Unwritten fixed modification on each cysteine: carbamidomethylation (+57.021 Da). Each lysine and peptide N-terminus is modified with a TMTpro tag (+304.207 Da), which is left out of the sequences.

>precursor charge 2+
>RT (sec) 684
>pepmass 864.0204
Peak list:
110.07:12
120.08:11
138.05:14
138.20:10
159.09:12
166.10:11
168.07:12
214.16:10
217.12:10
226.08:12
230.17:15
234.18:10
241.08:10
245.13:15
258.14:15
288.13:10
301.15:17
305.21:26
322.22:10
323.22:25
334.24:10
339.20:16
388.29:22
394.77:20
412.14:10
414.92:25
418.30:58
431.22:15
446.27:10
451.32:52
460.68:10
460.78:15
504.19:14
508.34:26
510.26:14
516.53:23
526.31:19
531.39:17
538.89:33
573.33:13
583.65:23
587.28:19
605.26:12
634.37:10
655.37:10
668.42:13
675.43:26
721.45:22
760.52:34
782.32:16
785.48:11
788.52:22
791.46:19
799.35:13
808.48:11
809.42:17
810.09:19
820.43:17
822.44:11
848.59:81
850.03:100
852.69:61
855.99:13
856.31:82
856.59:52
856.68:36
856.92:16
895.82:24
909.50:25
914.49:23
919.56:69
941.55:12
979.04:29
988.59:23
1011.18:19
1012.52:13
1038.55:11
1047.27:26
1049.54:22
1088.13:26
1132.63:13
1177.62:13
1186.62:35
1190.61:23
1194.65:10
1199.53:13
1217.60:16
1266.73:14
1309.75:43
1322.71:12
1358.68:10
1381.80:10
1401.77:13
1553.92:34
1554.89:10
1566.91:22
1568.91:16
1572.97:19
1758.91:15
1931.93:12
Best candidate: ILSGIMSVNGK
Posterior probability: 99%
Competing matches: none in contention
Modifications: only the fixed ones
Molecular formula: C64[13C]14H137N15[15N]4O21S
Monoisotopic mass: 1726.0308 Da
Precursor error: -2.6 ppm
Share of listed intensity explained: 21%
Bonds covered: 8 of 10
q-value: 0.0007
Measured neutral mass: 1726.026 Da
Specificity: one end was not made by the enzyme
Explained peaks:
intact tag: 305.21
b_1: 418.30
y_1: 451.32
y_2: 508.34
b_2: 531.39
y_10(2+): 655.37
b_4: 675.43
y_4: 721.45
a_5: 760.52
b_5: 788.52
y_5-NH3: 791.46
y_5: 808.48
b_6: 919.56
b_7-H2O: 988.59
y_10: 1309.75

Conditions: Sample source (organism): Homo sapiens. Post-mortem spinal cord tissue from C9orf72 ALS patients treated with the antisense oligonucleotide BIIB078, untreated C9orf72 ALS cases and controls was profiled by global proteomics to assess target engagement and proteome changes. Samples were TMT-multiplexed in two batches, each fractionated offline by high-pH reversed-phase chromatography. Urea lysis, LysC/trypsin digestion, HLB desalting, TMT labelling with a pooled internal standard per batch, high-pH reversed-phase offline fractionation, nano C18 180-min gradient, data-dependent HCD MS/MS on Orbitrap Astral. Recorded for this sample: run type: fraction series; material: spinal cord tissue; extract: high-pH reversed-phase peptide fraction; fraction: 49. The protease used was trypsin. Measured on Orbitrap Astral (HCD).